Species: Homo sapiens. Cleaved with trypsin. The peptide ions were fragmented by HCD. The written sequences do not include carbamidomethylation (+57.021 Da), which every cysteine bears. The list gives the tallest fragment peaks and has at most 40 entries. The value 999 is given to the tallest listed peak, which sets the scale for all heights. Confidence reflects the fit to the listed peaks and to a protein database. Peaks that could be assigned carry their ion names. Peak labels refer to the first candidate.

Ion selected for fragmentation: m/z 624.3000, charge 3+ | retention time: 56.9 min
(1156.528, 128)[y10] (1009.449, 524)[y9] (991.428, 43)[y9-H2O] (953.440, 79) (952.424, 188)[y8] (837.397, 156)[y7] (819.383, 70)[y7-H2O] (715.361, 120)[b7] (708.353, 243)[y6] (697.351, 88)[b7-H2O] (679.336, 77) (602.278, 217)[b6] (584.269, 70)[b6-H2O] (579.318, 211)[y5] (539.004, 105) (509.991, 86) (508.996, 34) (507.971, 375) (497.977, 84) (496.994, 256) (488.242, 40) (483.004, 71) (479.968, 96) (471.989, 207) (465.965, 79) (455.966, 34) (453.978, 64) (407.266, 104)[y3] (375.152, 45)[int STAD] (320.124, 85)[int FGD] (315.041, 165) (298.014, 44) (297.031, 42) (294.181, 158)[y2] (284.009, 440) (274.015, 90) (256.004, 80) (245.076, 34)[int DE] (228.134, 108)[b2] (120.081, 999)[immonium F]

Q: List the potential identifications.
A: VQSTADIFGDEEGDLFK
Confidence: 0.90

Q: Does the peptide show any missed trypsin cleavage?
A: There are none.

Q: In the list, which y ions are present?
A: y2, y3, y5, y6, y7, y8, y9 and y10.